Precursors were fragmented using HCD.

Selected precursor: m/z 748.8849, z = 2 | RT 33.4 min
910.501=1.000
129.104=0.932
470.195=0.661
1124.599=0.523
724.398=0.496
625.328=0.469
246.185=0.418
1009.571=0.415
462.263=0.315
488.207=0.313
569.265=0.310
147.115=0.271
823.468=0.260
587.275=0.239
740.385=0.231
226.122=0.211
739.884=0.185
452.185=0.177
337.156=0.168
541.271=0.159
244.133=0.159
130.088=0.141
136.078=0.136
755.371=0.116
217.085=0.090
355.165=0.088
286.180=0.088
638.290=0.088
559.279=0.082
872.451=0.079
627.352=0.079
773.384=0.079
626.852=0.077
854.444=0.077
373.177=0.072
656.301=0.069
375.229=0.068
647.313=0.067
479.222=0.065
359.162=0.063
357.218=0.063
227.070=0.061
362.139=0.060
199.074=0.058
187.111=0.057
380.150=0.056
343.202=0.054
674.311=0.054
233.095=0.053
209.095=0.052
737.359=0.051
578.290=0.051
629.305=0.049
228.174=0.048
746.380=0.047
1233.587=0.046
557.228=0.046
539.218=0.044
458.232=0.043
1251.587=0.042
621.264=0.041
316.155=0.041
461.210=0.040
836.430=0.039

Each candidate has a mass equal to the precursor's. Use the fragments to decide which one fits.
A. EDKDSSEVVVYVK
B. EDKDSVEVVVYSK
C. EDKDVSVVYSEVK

C - EDKDVSVVYSEVK. Number of matched b and y ions: 8 for A, 8 for B and 17 for C.

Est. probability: 0.99
Fragment assignments: y1-H2O 129.104 | y1-NH3 130.088 | Imm-Y 136.078 | y1 147.115 | int(VS) 187.111 | a2 217.085 | b2-H2O 227.070 | y2-H2O 228.174 | int(DK) 244.133 | y2 246.185 | int(VSV) 286.180 | int(SEV) 316.155 | int(KDV) 343.202 | b3-H2O 355.165 | y3-H2O 357.218 | int(DKD) 359.162 | int(YSE-H2O) 362.139 | b3 373.177 | y3 375.229 | int(YSE) 380.150 | int(DKDV) 458.232 | y4 462.263 | b4-H2O 470.195 | int(VYSE) 479.222 | b4 488.207 | a5 559.279 | b5-H2O 569.265 | b5 587.275 | y5 625.328 | y11++ 626.852 | y11++ isotope 627.352 | b6-H2O 656.301 | b6 674.311 | y6 724.398 | precursor-H2O++ 739.884 | precursor-H2O++ isotope 740.385 | b7-H2O 755.371 | b7 773.384 | y7 823.468 | b8-H2O 854.444 | b8 872.451 | y8 910.501 | y9 1009.571 | y10 1124.599 | b11-H2O 1233.587 | b11 1251.587